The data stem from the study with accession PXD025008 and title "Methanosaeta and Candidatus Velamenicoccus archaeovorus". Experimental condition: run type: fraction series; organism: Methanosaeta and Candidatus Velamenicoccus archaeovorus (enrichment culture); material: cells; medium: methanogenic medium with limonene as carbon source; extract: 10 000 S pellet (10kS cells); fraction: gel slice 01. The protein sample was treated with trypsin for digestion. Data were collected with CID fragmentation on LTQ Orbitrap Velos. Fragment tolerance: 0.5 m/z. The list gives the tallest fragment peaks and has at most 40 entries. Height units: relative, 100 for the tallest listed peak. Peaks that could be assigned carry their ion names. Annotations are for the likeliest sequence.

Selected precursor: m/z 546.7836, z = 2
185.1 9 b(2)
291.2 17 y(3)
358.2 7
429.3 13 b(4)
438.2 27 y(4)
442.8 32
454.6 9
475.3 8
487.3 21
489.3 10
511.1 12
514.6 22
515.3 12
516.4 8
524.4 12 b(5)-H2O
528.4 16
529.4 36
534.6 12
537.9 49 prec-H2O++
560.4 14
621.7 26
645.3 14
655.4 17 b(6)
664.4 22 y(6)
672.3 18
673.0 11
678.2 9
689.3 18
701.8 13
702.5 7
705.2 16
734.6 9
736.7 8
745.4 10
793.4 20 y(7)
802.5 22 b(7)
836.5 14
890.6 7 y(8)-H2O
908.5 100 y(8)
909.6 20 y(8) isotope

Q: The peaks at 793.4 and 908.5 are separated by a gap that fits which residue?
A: It works out to 115.1, which fits aspartate (D) (residue mass 115.0).

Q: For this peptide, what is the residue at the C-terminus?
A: Lysine [K].

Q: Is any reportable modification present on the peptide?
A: Yes, as follows: oxidation on M7.

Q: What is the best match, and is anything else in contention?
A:
1. AIDELLM(ox)SGK [confident, 99%]

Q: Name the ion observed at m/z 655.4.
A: The ion at m/z 655.4 is b(6), corresponding to the first 6 residues (AIDELL), charge 1+.

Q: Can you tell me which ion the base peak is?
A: The peak at m/z 908.5 is y(8): the last 8 residues (DELLMSGK), charge 1+.

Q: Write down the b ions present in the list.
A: b2, b4, b6 and b7.

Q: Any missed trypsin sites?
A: None.